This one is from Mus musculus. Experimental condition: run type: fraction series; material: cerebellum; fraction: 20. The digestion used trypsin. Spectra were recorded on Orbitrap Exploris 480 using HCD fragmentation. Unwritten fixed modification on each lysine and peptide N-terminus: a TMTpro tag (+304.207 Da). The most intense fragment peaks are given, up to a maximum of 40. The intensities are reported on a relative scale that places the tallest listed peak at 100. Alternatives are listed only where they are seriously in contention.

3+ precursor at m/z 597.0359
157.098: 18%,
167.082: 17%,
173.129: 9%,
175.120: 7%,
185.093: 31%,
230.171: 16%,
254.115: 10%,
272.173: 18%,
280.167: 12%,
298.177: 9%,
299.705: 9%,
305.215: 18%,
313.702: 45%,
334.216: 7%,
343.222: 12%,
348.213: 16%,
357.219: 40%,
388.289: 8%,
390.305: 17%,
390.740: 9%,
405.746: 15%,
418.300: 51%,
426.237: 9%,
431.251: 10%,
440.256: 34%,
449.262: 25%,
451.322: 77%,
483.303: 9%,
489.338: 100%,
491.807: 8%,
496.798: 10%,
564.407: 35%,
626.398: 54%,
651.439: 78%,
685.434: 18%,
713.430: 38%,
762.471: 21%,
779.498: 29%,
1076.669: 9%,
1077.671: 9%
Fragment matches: 157.098 [SP-28 internal], 167.082 [SP-18 internal], 185.093 [SP internal], 280.167 [PSL-18 internal], 298.177 [PSL internal], 305.215 [whole tag], 313.702 [b3^2+], 348.213 [b4-18^2+], 357.219 [b4^2+], 390.305 [a1], 405.746 [b5^2+], 418.300 [b1], 426.237 [PSLQ internal], 440.256 [b6-18^2+], 449.262 [b6^2+], 451.322 [y1], 489.338 [b2], 496.798 [b7-18^2+], 564.407 [y2], 626.398 [b3], 651.439 [y3], 685.434 [a4], 713.430 [b4], 762.471 [y4-17], 779.498 [y4], 1076.669 [y7], 1077.671 [y7 iso1]
Top candidate: IAHSPSLQSLK
Conf.: secure
Also possible: -
Chemical formula: C68[13C]14H139N17[15N]4O22; Calculated mass: 1788.0755 Da; Precursor mass error: +5.8 ppm; Explained intensity: 86%; Bond coverage: 10 of 10; Protein: RNA exonuclease 1 homolog (Rexo1, Q7TT28); Residues the ladder does not order: none